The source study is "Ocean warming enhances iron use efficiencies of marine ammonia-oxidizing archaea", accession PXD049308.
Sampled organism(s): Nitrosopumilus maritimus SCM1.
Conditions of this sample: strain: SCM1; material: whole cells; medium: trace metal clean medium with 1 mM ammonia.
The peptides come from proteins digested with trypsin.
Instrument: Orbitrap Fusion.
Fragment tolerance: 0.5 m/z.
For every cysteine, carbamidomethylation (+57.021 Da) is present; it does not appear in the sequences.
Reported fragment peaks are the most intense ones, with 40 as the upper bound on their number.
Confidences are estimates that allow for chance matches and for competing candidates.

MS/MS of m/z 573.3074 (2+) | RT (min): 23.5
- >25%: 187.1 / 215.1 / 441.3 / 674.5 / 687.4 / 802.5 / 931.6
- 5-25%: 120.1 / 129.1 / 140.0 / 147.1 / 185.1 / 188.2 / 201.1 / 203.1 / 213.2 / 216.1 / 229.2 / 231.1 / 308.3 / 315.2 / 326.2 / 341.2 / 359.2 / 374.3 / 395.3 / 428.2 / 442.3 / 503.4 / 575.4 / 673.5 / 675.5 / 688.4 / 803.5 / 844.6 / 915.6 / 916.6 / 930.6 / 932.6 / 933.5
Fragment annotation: y7+ (802.5); y6+ (687.4); b4-H2O+ (441.3); y8+ (915.6); y7+ isotope (803.5); y4+ (503.4); b2-H2O+ (213.2); y6+ isotope (688.4); b2+ (231.1); y1+ (147.1); y3+ (374.3); y8+ isotope (916.6); b3-H2O+ (326.2); y1-H2O+ (129.1); b4-H2O+ isotope (442.3); a2+ (203.1)
Peptide call: ETIDLAENLK
Reliability: 99%
Chemical formula: C49H84N12O19; Calculated monoisotopic mass: 1144.5976 Da; Backbone bonds with an ion: 6 of 9; Source protein: Glyoxylate reductase (Nmar_0412, A9A5A9); Residues: 60-69; Organism: Nitrosopumilus maritimus; Precursor neutral mass: 1144.600 Da; Order taken from the database: E1-T2, L5-A6, N8-L9